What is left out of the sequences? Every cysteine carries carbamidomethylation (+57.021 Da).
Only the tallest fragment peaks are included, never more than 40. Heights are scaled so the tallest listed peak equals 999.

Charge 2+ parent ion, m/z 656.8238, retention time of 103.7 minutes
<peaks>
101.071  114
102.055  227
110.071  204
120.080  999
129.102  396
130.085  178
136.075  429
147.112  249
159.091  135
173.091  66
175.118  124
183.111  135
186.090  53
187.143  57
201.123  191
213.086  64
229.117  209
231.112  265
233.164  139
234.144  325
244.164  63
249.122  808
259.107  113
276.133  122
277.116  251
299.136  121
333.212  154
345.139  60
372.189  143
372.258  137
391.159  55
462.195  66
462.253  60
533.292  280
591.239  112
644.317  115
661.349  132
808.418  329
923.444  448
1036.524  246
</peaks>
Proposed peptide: EFLDFQAEVSK (99%)
Elemental formula: C60H89N13O20; Calculated mass: 1311.6347 Da; Intensity explained: 74%; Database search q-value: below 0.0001; Protein match: MICU1 (MEDL_21600, A0A8S3RKA6); Residues: 236-246; Observed mass: 1311.633 Da
What each peak is:
imm Q	101.071
a1	102.055
imm F	120.080
y1-H2O	129.102
y1-NH3	130.085
y1	147.112
int(LD-CO)	201.123
int(LD)	229.117
y2	234.144
a2	249.122
b2-H2O	259.107
int(FQ)	276.133
b2	277.116
y3	333.212
b3-H2O	372.189
int(DFQ)	391.159
int(DFQA)	462.195
y4	462.253
y5	533.292
y6-NH3	644.317
y6	661.349
y7	808.418
y8	923.444
y9	1036.524

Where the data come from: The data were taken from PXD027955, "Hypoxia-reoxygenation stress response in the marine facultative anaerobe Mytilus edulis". Species: Mytilus edulis. Proteins were cut into peptides with trypsin. What were the spectra measured on? Q Exactive.